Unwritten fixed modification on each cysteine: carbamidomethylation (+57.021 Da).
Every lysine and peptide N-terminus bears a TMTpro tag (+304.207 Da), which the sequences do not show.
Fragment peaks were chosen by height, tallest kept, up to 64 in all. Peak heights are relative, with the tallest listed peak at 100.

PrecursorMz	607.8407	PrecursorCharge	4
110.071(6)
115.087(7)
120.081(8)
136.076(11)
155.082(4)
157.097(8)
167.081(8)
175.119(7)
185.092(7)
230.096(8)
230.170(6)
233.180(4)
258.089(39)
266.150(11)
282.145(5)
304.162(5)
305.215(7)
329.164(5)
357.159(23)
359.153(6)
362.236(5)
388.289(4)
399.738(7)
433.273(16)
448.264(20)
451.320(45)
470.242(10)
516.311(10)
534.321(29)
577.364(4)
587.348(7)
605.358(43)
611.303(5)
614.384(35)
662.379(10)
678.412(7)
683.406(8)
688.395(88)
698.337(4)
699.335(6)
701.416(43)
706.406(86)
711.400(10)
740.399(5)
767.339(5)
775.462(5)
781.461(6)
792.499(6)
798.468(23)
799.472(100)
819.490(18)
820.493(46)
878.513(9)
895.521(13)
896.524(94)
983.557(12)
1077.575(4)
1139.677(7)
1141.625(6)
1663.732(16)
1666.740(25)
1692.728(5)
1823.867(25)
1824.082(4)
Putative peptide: GATATLPCVLGTSPPSYK (firm)
Molecular formula: C96[13C]14H180N22[15N]4O32S | Calculated mass: 2427.3329 Da | Share of listed intensity explained: 56% | Cleavages seen: 11 of 17 | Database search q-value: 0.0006 | Species: Rattus norvegicus | Neutral mass: 2427.334 Da | Stretches of unproven order: P7-S13
Annotated peaks:
110.071(6) [unknown]
115.087(7) [unknown]
120.081(8) [unknown]
136.076(11) [imm Y]
155.082(4) [unknown]
157.097(8) [internal SP-CO]
167.081(8) [internal SP-H2O]
175.119(7) [unknown]
185.092(7) [internal SP]
230.096(8) [internal PC-CO]
230.170(6) [unknown]
233.180(4) [unknown]
258.089(39) [internal PC]
266.150(11) [unknown]
282.145(5) [internal SPP]
304.162(5) [unknown]
305.215(7) [tag ion]
329.164(5) [unknown]
357.159(23) [internal PCV]
359.153(6) [unknown]
362.236(5) [b1]
388.289(4) [unknown]
399.738(7) [y4^2]
433.273(16) [b2]
448.264(20) [y5^2]
451.320(45) [y1]
470.242(10) [internal LPCV]
516.311(10) [b3-H2O]
534.321(29) [b3]
577.364(4) [a4]
587.348(7) [b4-H2O]
605.358(43) [b4]
611.303(5) [unknown]
614.384(35) [y2]
662.379(10) [unknown]
678.412(7) [a5]
683.406(8) [y3-H2O]
688.395(88) [b5-H2O]
698.337(4) [unknown]
699.335(6) [unknown]
701.416(43) [y3]
706.406(86) [b5]
711.400(10) [unknown]
740.399(5) [unknown]
767.339(5) [unknown]
775.462(5) [unknown]
781.461(6) [unknown]
792.499(6) [unknown]
798.468(23) [y4]
799.472(100) [unknown]
819.490(18) [b6]
820.493(46) [unknown]
878.513(9) [unknown]
895.521(13) [y5]
896.524(94) [unknown]
983.557(12) [unknown]
1077.575(4) [unknown]
1139.677(7) [unknown]
1141.625(6) [unknown]
1663.732(16) [unknown]
1666.740(25) [unknown]
1692.728(5) [unknown]
1823.867(25) [unknown]
1824.082(4) [unknown]

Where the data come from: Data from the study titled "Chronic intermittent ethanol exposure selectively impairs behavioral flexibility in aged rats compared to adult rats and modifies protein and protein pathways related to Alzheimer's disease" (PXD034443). The sample was prepared from Rattus norvegicus. Sample conditions: material: hippocampus; time: aged (70 weeks old at start); tmt mix: ethanol gavage and water gavage rats; fraction: 14. Enzyme used for proteolysis: trypsin. Mass spectrometer: Q Exactive HF.